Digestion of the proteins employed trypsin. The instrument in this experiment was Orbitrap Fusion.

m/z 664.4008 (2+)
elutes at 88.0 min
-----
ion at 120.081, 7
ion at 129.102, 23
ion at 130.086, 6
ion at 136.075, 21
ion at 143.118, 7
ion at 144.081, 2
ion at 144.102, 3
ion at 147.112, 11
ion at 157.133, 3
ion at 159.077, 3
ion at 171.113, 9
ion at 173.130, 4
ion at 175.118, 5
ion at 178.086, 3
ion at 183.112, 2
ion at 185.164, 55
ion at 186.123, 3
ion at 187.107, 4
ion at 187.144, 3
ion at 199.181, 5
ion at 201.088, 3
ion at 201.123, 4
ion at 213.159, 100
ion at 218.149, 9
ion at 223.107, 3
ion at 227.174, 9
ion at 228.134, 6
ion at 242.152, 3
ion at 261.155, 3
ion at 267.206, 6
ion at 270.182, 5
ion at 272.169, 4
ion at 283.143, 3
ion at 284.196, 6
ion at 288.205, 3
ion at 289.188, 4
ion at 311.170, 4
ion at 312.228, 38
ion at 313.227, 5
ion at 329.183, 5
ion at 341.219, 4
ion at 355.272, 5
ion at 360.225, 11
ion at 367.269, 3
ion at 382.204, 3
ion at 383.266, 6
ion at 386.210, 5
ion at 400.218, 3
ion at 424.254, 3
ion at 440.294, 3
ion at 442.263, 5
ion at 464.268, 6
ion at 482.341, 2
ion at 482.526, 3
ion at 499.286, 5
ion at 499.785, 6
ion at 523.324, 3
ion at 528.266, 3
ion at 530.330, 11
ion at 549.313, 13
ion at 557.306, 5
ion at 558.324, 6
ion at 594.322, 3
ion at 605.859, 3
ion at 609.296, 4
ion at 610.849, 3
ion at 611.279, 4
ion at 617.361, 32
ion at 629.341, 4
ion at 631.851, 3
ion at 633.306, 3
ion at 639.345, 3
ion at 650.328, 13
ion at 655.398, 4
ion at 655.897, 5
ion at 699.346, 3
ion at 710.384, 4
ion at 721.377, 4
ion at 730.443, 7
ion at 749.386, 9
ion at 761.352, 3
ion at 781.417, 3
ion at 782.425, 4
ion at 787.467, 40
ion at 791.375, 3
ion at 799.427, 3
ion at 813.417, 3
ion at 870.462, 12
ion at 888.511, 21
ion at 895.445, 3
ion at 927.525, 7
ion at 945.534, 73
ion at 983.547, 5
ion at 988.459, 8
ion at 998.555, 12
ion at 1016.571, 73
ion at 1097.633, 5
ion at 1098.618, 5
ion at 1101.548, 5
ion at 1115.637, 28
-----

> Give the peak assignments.
129.10 [y1-H2O], 130.09 [y1-NH3], 143.12 [int VA-CO], 147.11 [y1], 159.08 [int GT], 171.11 [int VA], 185.16 [a2], 201.12 [y2-NH3], 213.16 [b2], 218.15 [y2], 228.13 [int VAG], 242.15 [int GIA], 284.20 [int LVA], 289.19 [y3], 312.23 [b3], 329.18 [int VAGT], 341.22 [int LVAG], 355.27 [a4], 360.23 [y4], 383.27 [b4], 464.27 [y11-H2O²⁺], 499.79 [y12-H2O²⁺], 523.32 [b6-H2O], 530.33 [y6], 549.31 [y13-H2O²⁺], 558.32 [y13²⁺], 605.86 [y14-H2O²⁺], 617.36 [y7], 655.40 [parent-H2O²⁺], 655.90 [parent-NH3²⁺], 730.44 [y8], 787.47 [y9], 888.51 [y10], 927.53 [y11-H2O], 945.53 [y11], 998.56 [y12-H2O], 1016.57 [y12], 1097.63 [y13-H2O], 1098.62 [y13-NH3], 1115.64 [y13]

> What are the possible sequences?
VLVAGTGISGIAAAK
Match confidence: 99%